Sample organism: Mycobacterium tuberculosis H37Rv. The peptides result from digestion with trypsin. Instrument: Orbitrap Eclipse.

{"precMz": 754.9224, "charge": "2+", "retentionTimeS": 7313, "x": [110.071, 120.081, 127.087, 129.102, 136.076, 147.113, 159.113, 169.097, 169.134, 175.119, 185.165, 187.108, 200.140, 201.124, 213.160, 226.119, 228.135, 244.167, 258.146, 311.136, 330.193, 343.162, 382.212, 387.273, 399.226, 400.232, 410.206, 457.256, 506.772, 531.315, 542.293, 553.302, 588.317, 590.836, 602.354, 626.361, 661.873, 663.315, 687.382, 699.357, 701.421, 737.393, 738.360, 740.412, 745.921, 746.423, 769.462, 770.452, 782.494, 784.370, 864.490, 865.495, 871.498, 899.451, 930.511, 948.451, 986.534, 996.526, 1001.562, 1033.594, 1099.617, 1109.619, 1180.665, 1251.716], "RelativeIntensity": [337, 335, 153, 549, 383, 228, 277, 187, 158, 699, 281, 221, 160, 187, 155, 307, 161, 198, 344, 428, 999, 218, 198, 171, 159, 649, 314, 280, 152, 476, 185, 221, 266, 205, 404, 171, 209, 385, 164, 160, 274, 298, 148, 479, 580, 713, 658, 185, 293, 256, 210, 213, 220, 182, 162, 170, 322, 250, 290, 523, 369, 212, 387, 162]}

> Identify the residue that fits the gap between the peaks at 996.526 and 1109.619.
gap=113.093; residue=leucine or isoleucine (L/I); residue mass=113.084

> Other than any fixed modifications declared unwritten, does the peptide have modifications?
No modifications to list.

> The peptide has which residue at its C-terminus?
That is arginine (R).

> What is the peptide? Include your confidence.
SVAAFGGHGVLIPQR 99%

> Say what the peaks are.
y(1)	175.119
y(3)	400.232
y(7)	782.494
y(10)	1033.594
y(11)	1180.665
y(11)^2	590.836
y(12)	1251.716
y(12)^2	626.361
y(13)^2	661.873
b(2)	187.108
b(3)	258.146
b(9)	784.370
b(11)	996.526
b(12)	1109.619
b(2)-H2O	169.097
a(2)	159.113
precursor-H2O^2	745.921
H immonium	110.071
F immonium	120.081
precursor-H2O^2 13C	746.423
Probable second peptide in the scan: IAC(+57.02)GQSIPAIAAELYVAPSTVK, 3+, precursor 753.74. Ions: y(1) 147.113, y(5) 531.315, y(6) 602.354, y(7) 701.421, y(8) 864.490